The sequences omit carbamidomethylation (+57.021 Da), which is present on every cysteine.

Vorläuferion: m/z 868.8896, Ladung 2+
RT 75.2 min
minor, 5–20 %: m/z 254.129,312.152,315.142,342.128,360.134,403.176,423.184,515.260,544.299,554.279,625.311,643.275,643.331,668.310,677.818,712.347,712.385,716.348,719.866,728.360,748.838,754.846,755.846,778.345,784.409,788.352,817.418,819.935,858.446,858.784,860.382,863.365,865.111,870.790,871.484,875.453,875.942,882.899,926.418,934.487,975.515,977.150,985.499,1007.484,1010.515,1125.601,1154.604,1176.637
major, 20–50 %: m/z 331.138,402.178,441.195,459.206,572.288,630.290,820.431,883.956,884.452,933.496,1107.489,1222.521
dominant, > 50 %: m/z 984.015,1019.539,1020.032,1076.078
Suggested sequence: SGWAIDPFGHSPTMAY (80%); else none of these (20%)
Fragment assignments: b3 at 331.138 | b4 at 402.178 | y8-H2O²⁺ at 423.184 | b5 at 515.260 | b6 at 630.290 | y12²⁺ at 668.310 | b15²⁺ at 778.345 | y7-H2O at 788.352 | precursor-NH3²⁺ at 860.382 | y8 at 863.365 | y10 at 1107.489 | y11 at 1222.521

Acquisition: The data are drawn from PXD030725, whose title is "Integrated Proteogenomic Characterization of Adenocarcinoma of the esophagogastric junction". In terms of species, the sample is from Homo sapiens. Proteolysis: trypsin. Mass spectrometer used: autoflex.